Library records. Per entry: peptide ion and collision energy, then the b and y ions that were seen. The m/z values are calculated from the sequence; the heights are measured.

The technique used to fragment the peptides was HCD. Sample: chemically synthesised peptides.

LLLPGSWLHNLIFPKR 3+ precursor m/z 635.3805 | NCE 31
175.119, 16 (y1) / 227.175, 74 (b2) / 340.259, 7 (b3) / 400.267, 10 (y3) / 512.806, 5 (y8^2+) / 547.335, 13 (y4) / 569.348, 2 (y9^2+) / 660.419, 8 (y5) /
662.388, 4 (y10^2+) / 705.904, 4 (y11^2+) / 734.415, 15 (y12^2+) / 773.503, 3 (y6) / 782.941, 100 (y13^2+) / 839.483, 21 (y14^2+) / 887.546, 8 (y7) / 1024.605, 15 (y8) /
1131.631, 2 (b10)

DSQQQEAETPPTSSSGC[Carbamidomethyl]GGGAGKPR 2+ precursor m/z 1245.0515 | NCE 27
272.172, 21 (y2) / 457.288, 6 (y4) / 459.183, 9 (b4) / 587.242, 8 (b5) / 642.368, 4 (y7) / 699.390, 6 (y8) / 716.285, 16 (b6) / 736.849, 8 (y16^2+) /
787.322, 13 (b7) / 887.413, 5 (y19^2+) / 916.364, 18 (b8) / 1003.474, 7 (y11) / 1015.963, 9 (y21^2+) / 1017.412, 41 (b9) / 1079.993, 5 (y22^2+) / 1090.506, 8 (y12) /
1177.538, 7 (y13) / 1187.538, 23 (y24^2+) / 1375.638, 6 (y15) / 1472.691, 100 (y16) / 1573.739, 22 (y17) / 1702.781, 7 (y18) / 1773.818, 10 (y19)

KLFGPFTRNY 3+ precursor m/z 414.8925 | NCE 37
182.081, 21 (y1) / 242.186, 10 (b2) / 296.124, 11 (y2) / 389.255, 5 (b3) / 446.276, 71 (b4) / 452.225, 25 (y3) / 543.329, 8 (b5) / 553.273, 100 (y4) /
700.341, 55 (y5)

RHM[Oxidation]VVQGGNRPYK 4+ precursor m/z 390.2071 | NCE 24
147.113, 21 (y1) / 147.587, 23 (b2^2+) / 221.105, 84 (b3^2+) / 270.639, 98 (b4^2+) / 294.167, 54 (b2) / 320.173, 44 (b5^2+) / 340.186, 6 (y9^3+) / 367.701, 10 (y6^2+) /
384.203, 16 (b6^2+) / 384.533, 22 (b10^3+) / 396.212, 70 (y7^2+) / 407.229, 9 (y3) / 422.220, 17 (y11^3+) / 441.203, 51 (b3) / 460.241, 100 (y8^2+) / 471.239, 12 (b12^3+) /
509.775, 75 (y9^2+) / 540.271, 48 (b4) / 559.309, 32 (y10^2+) / 563.330, 7 (y4) / 576.296, 10 (b10^2+) / 632.827, 8 (y11^2+) / 639.340, 16 (b5) / 734.394, 12 (y6) /
791.416, 43 (y7) / 919.474, 13 (y8)

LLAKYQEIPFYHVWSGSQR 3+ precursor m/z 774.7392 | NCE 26
175.119, 27 (y1) / 227.175, 44 (b2) / 478.738, 19 (y8^2+) / 534.263, 14 (y5) / 682.331, 73 (y11^2+) / 720.342, 100 (y6) / 752.403, 69 (b12^2+) / 801.938, 42 (b13^2+) /
819.411, 66 (y7) / 867.423, 33 (y14^2+) / 948.955, 73 (y15^2+) / 956.470, 17 (y8) / 959.556, 18 (b8) / 1013.003, 17 (y16^2+) / 1048.521, 34 (y17^2+) / 1363.654, 16 (y11)

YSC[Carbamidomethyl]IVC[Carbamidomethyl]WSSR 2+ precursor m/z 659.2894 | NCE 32
175.119, 7 (y1) / 251.103, 8 (b2) / 262.151, 5 (y2) / 348.150, 1 (y5^2+) / 349.183, 12 (y3) / 411.133, 15 (b3) / 524.217, 4 (b4) / 534.242, 3 (y8^2+) /
535.262, 15 (y4) / 695.293, 61 (y5) / 794.361, 100 (y6) / 907.445, 40 (y7) / 1067.476, 32 (y8) / 1154.508, 21 (y9)

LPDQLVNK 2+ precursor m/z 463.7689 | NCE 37
147.113, 53 (y1) / 211.144, 13 (b2) / 261.156, 75 (y2) / 326.171, 6 (b3) / 360.224, 45 (y3) / 407.227, 100 (y7^2+) / 454.230, 85 (b4) / 473.308, 27 (y4) /
567.314, 11 (b5) / 601.367, 37 (y5) / 716.394, 90 (y6) / 813.446, 42 (y7)

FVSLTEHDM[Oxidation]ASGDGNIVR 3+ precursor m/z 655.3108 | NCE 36
175.119, 42 (y1) / 247.144, 43 (b2) / 274.187, 15 (y2) / 334.176, 11 (b3) / 501.314, 4 (y4) / 558.336, 100 (y5) / 644.291, 46 (y12^2+) / 673.363, 11 (y6) /
708.812, 5 (y13^2+) / 730.384, 44 (y7) / 759.336, 24 (y14^2+) / 815.878, 8 (y15^2+) / 817.416, 60 (y8) / 859.394, 39 (y16^2+) / 888.453, 46 (y9) / 908.928, 5 (y17^2+) /
1035.489, 14 (y10) / 1150.516, 24 (y11) / 1287.575, 5 (y12)

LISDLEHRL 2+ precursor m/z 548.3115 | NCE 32
132.102, 1 (y1) / 227.175, 13 (b2) / 288.203, 3 (y2) / 314.207, 2 (b3) / 334.198, 3 (y5^2+) / 391.711, 3 (y6^2+) / 425.262, 17 (y3) / 429.234, 3 (b4) /
435.227, 17 (y7^2+) / 482.764, 2 (b8^2+) / 491.769, 9 (y8^2+) / 554.305, 12 (y4) / 667.389, 21 (y5) / 782.416, 10 (y6) / 869.448, 100 (y7) / 964.521, 1 (b8) /
982.532, 7 (y8)

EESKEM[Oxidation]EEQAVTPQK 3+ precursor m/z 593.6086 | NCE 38
147.113, 12 (y1) / 259.092, 4 (b2) / 275.171, 9 (y2) / 372.224, 100 (y3) / 375.652, 1 (b6^2+) / 473.272, 31 (y4) / 572.340, 11 (y5) / 603.262, 3 (b5) /
643.377, 20 (y6) / 750.297, 5 (b6) / 771.436, 5 (y7) / 879.340, 4 (b7) / 1008.383, 2 (b8)

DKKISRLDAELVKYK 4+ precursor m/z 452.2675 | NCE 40
147.113, 100 (y1) / 244.129, 10 (b2) / 269.173, 3 (y4^2+) / 281.180, 2 (b7^3+) / 310.176, 66 (y2) / 319.522, 4 (b8^3+) / 325.715, 3 (y5^2+) / 364.724, 2 (b6^2+) /
372.224, 4 (b3) / 421.266, 9 (b7^2+) / 438.271, 32 (y3) / 441.254, 2 (y11^3+) / 478.780, 14 (b8^2+) / 485.308, 5 (b4) / 514.298, 15 (b9^2+) / 537.340, 23 (y4) /
564.345, 3 (y14^3+) / 578.820, 20 (b10^2+) / 635.362, 3 (b11^2+) / 650.424, 7 (y5) / 661.377, 7 (y11^2+) / 717.919, 8 (y12^2+) / 1027.589, 2 (b9) / 1156.632, 7 (b10)

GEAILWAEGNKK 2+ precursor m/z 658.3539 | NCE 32
147.113, 4 (y1) / 187.071, 41 (b2) / 258.108, 100 (b3) / 275.208, 4 (y2) / 371.193, 41 (b4) / 389.251, 4 (y3) / 416.719, 5 (y7^2+) / 446.272, 19 (y4) /
473.261, 10 (y8^2+) / 484.277, 8 (b5) / 529.803, 7 (y9^2+) / 565.322, 9 (y10^2+) / 575.315, 18 (y5) / 629.843, 1 (y11^2+) / 646.352, 55 (y6) / 670.356, 3 (b6) /
741.393, 1 (b7) / 832.431, 95 (y7) / 870.436, 1 (b8) / 945.515, 83 (y8) / 1058.599, 12 (y9) / 1129.636, 9 (y10)

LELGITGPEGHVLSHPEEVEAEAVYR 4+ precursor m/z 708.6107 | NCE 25
175.119, 1 (y1) / 243.134, 59 (b2) / 338.182, 1 (y2) / 356.218, 7 (b3) / 413.239, 6 (b4) / 437.251, 1 (y3) / 508.288, 2 (y4) / 526.324, 3 (b5) /
622.311, 2 (y16^3+) / 627.371, 2 (b6) / 632.655, 1 (b18^3+) / 637.330, 2 (y5) / 641.318, 2 (y17^3+) / 646.312, 11 (y11^2+) / 708.367, 100 (y6) / 708.692, 25 (b20^3+) /
714.841, 1 (y12^2+) / 716.683, 6 (y19^3+) / 732.371, 1 (b21^3+) / 735.691, 19 (y20^3+) / 758.357, 1 (y13^2+) / 769.373, 50 (y21^3+) / 775.385, 1 (b22^3+) / 807.068, 10 (y22^3+) /
814.899, 3 (y14^2+) / 826.075, 45 (y23^3+) / 837.410, 2 (y7) / 863.770, 78 (y24^3+) / 864.434, 57 (y15^2+) / 906.784, 9 (y25^3+) / 932.963, 2 (y16^2+) / 936.479, 2 (y8) /
961.474, 2 (y17^2+) / 1065.521, 1 (y9) / 1074.521, 3 (y19^2+) / 1103.032, 3 (y20^2+) / 1153.556, 3 (y21^2+) / 1291.616, 2 (y11)

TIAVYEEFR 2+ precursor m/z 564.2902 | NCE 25
175.119, 1 (y1) / 215.139, 54 (b2) / 286.176, 37 (b3) / 322.187, 4 (y2) / 372.172, 3 (y5^2+) / 385.245, 8 (b4) / 421.706, 1 (y6^2+) / 451.230, 3 (y3) /
457.224, 2 (y7^2+) / 513.766, 1 (y8^2+) / 548.308, 1 (b5) / 580.273, 9 (y4) / 677.350, 1 (b6) / 743.336, 44 (y5) / 806.393, 1 (b7) / 842.404, 23 (y6) /
913.441, 100 (y7) / 1026.526, 1 (y8)